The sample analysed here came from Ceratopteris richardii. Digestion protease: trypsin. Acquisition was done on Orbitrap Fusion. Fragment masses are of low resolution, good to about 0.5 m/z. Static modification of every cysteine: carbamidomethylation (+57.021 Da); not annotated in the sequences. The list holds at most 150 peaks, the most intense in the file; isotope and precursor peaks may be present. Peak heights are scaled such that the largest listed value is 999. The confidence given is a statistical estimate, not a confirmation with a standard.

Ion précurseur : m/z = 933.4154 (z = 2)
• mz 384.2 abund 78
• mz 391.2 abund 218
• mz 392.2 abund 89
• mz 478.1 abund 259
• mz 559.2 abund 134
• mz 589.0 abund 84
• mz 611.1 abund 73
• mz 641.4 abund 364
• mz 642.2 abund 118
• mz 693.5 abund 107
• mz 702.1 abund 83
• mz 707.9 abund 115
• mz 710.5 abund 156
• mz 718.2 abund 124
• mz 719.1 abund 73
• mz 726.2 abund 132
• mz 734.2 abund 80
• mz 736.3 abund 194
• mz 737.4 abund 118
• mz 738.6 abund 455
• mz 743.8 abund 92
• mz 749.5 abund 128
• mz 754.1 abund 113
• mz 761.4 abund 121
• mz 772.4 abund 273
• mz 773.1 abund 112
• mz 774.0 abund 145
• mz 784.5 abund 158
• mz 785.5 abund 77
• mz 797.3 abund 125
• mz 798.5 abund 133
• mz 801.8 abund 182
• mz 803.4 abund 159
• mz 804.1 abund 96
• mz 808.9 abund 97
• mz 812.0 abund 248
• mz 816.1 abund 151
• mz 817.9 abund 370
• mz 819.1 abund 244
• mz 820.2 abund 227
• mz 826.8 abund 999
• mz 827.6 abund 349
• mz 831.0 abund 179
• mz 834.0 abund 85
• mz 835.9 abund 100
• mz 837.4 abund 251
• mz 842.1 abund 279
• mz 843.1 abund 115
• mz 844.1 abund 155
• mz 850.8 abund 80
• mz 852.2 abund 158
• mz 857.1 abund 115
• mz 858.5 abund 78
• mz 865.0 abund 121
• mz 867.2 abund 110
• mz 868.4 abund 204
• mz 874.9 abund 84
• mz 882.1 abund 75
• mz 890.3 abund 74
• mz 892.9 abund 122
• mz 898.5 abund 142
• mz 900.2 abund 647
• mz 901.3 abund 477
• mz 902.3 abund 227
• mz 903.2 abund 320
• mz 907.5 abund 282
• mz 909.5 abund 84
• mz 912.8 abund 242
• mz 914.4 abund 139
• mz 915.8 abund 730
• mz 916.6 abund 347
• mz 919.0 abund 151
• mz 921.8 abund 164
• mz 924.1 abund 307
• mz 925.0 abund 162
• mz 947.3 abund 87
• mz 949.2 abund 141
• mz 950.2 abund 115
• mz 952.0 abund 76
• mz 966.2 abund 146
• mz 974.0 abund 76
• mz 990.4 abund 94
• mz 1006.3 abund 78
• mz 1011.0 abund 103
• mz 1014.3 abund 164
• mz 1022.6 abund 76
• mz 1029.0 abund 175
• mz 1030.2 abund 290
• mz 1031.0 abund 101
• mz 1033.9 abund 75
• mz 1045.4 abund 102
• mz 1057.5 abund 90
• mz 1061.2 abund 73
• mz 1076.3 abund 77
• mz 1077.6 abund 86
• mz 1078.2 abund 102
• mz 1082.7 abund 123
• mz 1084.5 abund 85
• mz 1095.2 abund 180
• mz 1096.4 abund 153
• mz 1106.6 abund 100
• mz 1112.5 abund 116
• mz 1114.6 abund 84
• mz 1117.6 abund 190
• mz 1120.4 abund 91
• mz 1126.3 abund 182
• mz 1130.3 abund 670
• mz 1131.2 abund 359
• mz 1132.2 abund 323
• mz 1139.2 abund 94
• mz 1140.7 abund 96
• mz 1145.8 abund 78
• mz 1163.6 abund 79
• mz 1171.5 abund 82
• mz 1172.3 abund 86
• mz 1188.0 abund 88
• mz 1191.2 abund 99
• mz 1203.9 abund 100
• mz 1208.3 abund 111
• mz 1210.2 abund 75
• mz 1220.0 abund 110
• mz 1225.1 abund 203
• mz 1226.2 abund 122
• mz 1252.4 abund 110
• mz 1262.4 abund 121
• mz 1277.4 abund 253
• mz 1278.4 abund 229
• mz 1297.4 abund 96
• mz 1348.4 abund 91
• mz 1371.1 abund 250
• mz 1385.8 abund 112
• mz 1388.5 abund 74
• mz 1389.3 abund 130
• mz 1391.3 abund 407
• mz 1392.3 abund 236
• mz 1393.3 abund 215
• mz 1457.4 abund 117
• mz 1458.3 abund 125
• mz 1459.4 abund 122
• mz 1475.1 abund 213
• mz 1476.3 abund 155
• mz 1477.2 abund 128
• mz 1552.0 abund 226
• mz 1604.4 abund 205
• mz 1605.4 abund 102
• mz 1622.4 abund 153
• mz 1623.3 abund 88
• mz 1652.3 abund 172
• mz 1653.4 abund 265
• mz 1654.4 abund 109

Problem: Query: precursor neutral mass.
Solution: Taking the proton mass 1.00728 off the m/z and then multiplying by 2 gives 1864.816 Da.

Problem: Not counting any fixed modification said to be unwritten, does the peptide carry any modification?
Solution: Nope.

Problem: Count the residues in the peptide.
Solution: Residues: 16.

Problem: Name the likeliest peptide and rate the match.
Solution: NVTCNFTEGAMYSFPK
Probability correct: 0.99

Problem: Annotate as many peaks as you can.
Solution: 391.2 y3, 478.1 y4, 589.0 b5, 641.4 y5, 642.2 y5 isotope, 718.2 b6-18, 736.3 b6, 737.4 b6 isotope, 772.4 y6, 826.8 y14^2+, 882.1 y8-18, 900.2 y8, 901.3 y8 isotope, 924.1 parent-18^2+, 949.2 b8-17, 966.2 b8, 1006.3 b9-17, 1076.3 b10-18, 1130.3 y10, 1131.2 y10 isotope, 1208.3 b11-17, 1277.4 y11, 1278.4 y11 isotope, 1388.5 b12, 1391.3 y12, 1392.3 y12 isotope, 1457.4 b13-18, 1604.4 b14-18, 1605.4 b14-18 isotope, 1622.4 b14, 1623.3 b14 isotope

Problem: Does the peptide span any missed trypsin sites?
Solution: Count: 0.